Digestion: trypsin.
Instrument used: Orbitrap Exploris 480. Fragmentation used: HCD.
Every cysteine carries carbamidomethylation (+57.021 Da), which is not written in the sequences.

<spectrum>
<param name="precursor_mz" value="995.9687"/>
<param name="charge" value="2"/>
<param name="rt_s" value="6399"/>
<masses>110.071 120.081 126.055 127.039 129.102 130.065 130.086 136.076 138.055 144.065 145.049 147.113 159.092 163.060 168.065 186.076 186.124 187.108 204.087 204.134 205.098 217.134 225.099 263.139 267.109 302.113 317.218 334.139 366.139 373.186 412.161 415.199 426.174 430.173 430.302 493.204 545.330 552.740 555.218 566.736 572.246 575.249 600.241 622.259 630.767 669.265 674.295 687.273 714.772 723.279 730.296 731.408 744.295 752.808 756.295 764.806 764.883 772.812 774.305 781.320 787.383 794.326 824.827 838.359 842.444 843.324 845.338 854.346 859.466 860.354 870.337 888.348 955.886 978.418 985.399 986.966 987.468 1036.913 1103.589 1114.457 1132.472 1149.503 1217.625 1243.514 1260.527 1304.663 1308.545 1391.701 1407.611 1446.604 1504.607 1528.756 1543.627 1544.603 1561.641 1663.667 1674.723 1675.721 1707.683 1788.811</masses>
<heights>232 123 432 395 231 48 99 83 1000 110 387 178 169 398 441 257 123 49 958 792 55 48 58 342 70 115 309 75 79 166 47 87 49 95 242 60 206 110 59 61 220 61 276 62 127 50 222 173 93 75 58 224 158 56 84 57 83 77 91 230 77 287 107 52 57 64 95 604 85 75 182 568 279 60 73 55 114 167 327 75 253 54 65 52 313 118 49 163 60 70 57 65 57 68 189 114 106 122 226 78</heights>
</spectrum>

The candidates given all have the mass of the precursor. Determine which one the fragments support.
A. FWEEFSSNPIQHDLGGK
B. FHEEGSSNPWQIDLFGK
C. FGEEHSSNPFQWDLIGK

The answer is C. Matching the b and y ions to the spectrum gives 4 for A, 12 for B and 29 for C.

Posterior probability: 99%
Assignments: {"204.134": "y2", "888.348": "b8", "1103.589": "y9", "1260.527": "b11", "317.218": "y3", "600.241": "b5", "1132.472": "b10", "430.302": "y4", "110.071": "immonium H", "129.102": "y1-H2O", "781.320": "b13++", "731.408": "y6", "674.295": "int PFQWD", "572.246": "a5", "545.330": "y5", "1561.641": "b13", "870.337": "b8-H2O", "147.113": "y1", "687.273": "b6", "159.092": "immonium W", "373.186": "int PFQ", "1391.701": "y12", "630.767": "b11++", "186.124": "y2-H2O", "120.081": "immonium F", "1675.721": "b14 13C", "1304.663": "y11", "302.113": "int WD", "987.468": "parent-H2O++ 13C", "1674.723": "b14", "130.086": "y1-NH3", "430.173": "int QWD", "774.305": "b7", "415.199": "int WDL", "859.466": "y7", "756.295": "b7-H2O", "764.883": "y13++", "772.812": "b13-NH3++", "860.354": "a8", "1114.457": "b10-H2O", "334.139": "b3", "985.399": "b9", "1446.604": "b12", "267.109": "int EH", "1544.603": "b13-NH3", "1217.625": "y10", "1528.756": "y13", "622.259": "b11-NH3++", "566.736": "b10++", "493.204": "b9++", "225.099": "int HS", "1543.627": "b13-H2O", "842.444": "y7-NH3", "986.966": "parent-H2O++", "205.098": "b2", "669.265": "b6-H2O", "426.174": "int HSSN", "187.108": "y2-NH3"}